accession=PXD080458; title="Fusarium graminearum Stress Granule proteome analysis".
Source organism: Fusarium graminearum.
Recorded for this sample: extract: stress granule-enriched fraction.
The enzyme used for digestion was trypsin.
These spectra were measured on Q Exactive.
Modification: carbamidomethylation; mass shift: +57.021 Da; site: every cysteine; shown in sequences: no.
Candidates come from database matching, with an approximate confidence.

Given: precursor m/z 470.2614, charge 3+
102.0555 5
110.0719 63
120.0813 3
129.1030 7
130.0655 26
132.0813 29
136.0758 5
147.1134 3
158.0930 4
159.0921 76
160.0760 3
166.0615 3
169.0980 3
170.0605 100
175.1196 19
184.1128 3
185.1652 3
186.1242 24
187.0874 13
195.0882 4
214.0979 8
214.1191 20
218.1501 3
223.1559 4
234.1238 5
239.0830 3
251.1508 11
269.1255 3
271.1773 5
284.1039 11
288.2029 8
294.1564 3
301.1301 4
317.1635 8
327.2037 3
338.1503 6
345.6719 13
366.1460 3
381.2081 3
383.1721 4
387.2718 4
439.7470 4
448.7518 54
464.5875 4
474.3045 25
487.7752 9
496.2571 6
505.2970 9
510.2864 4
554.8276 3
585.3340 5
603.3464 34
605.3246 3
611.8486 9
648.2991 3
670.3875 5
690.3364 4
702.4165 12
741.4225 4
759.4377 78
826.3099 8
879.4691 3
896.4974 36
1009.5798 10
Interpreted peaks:
ion	m/z
y1 +R	175.1196
y2 +L	288.2029
y3 +V	387.2718
y4 +S	474.3045
y5 +E	603.3464
y6 +V	702.4165
y7 +G	759.4377
y8 +H	896.4974
y8++	448.7518
y9 +L	1009.5798
y9++	505.2970
y10++ +V	554.8276
y11++ +N	611.8486
b2 +WN	301.1301
y1-NH3	158.0930
y2-NH3	271.1773
y5-H2O	585.3340
y7-H2O	741.4225
y8-NH3	879.4691
y8-H2O++	439.7470
b2-NH3	284.1039
b3-NH3	383.1721
b4-NH3	496.2571
b5-NH3++	317.1635
b6-NH3	690.3364
b6-NH3++	345.6719
parent-NH3+++	464.5875
internal-NV-CO	186.1242
internal-HG	195.0882
internal-NV	214.1191
internal-LH-CO	223.1559
internal-LH	251.1508
internal-HGV	294.1564
internal-NVL	327.2037
immonium E	102.0555
immonium H	110.0719
immonium W	159.0921
Rank 1: WNVLHGVESVLR
ID confidence: secure, 99%
Mods: none; Calculated monoisotopic mass: 1407.7623 Da; Bonds covered: 11 of 11; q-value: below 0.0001; Protein: UBC core domain-containing protein (FUG_LOCUS89398, A0A2H3HQW4); Protein's organism: Gibberella zeae